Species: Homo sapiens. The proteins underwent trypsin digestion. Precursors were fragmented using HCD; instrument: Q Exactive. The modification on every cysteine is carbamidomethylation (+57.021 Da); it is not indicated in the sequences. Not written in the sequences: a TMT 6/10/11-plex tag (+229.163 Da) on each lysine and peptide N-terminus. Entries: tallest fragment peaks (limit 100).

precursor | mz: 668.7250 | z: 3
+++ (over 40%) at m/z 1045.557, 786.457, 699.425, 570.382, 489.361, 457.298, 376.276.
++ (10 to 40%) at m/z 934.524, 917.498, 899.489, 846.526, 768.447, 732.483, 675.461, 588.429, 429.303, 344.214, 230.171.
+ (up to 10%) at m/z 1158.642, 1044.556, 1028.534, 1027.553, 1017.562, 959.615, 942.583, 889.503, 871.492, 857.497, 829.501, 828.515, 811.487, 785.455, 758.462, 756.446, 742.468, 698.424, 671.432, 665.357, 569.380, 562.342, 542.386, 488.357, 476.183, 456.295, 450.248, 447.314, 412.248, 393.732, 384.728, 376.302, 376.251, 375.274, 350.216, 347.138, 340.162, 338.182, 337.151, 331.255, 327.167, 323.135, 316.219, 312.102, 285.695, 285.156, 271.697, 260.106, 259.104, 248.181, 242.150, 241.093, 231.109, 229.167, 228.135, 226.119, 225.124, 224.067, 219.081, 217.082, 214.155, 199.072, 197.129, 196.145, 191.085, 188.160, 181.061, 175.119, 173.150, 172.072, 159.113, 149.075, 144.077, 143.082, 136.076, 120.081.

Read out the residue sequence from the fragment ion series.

A precursor at m/z 668.7250 with charge 3+ means a neutral mass of 2003.153 Da.

Stepping through the y ions from the C-terminus, beginning from water plus a proton (19.018):
y1 376.276: +357.258 = K(+229.16)
y2 489.361: +113.085 = L/I
y3 588.429: +99.068 = V
y4 675.461: +87.032 = S
y5 732.483: +57.022 = G
y6 846.526: +114.043 = N
y7 959.615: +113.089 = L/I
What remains between the final y ion and the whole peptide (MH+)? 1044.55 = an open gap

b ions: N-terminus first, starting mass one proton (1.007):
b1 344.214: +343.207 = N with the terminal +229.16
b2 457.298: +113.084 = L/I
b3 570.382: +113.084 = L/I
b4 699.425: +129.043 = E
b5 786.457: +87.032 = S
b6 917.498: +131.041 = M
b7 1045.557: +128.059 = Q
b8 1158.642: +113.085 = L/I

Record: peptide NLIESMQINGSVLK, matched; mass 2003.149 Da, calculated. Caveat: nothing in these steps tells L from I.

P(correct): 0.99
Marked peaks:
144.077 int(NG-CO)
172.072 int(NG)
191.085 int(SM-CO)
199.072 int(ES-H2O)
214.155 int(QI-CO)
217.082 int(ES)
219.081 int(SM)
228.135 int(IN)
230.171 intact tag
241.093 int(NGS-H2O)
242.150 int(QI)
259.104 int(NGS)
260.106 int(MQ)
285.156 int(ING)
316.219 a1
344.214 b1
347.138 int(SMQ)
376.276 y1
429.303 a2
457.298 b2
476.183 int(ESMQ)
489.361 y2
542.386 a3
570.382 b3
588.429 y3
671.432 a4
675.461 y4
699.425 b4
732.483 y5
758.462 a5
768.447 b5-H2O
786.457 b5
828.515 y6-H2O
829.501 y6-NH3
846.526 y6
889.503 a6
899.489 b6-H2O
917.498 b6
942.583 y7-NH3
959.615 y7
1017.562 a7
1027.553 b7-H2O
1028.534 b7-NH3
1045.557 b7
1158.642 b8